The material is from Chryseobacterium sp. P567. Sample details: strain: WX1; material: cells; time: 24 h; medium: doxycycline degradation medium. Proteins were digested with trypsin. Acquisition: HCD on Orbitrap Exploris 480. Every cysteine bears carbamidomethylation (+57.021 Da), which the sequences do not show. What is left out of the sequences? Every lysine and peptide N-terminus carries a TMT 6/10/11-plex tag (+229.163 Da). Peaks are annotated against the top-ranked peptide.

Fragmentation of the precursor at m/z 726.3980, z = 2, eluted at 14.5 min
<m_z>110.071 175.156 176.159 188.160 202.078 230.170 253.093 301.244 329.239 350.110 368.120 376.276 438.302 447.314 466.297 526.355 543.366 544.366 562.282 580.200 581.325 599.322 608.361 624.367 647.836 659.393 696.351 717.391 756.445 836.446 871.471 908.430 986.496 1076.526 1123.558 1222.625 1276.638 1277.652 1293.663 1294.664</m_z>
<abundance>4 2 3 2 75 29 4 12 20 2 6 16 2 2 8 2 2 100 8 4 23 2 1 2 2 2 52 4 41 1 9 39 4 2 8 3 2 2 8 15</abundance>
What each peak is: 110.071 immonium H | 230.170 intact tag | 253.093 internal HD | 301.244 a1 | 329.239 b1 | 368.120 internal HDD | 376.276 y1 | 438.302 a2 | 447.314 y2 | 466.297 b2 | 526.355 y3-H2O | 544.366 y3 | 562.282 y8++ | 581.325 b3 | 659.393 y4 | 696.351 b4 | 717.391 p-H2O++ | 756.445 y5 | 871.471 y6 | 908.430 b6 | 986.496 y7 | 1076.526 b8 | 1123.558 y8
Sequence: VHDDPDPAK (near certain)
Modified residues: only the fixed ones
Molecular formula: C58[13C]8H104N14[15N]2O20
Theoretical neutral mass: 1450.7822 Da
Mass error: -0.5 ppm
Intensity explained: 76%
Bond coverage: 8 of 8
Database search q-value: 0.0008
Measured neutral mass: 1450.781 Da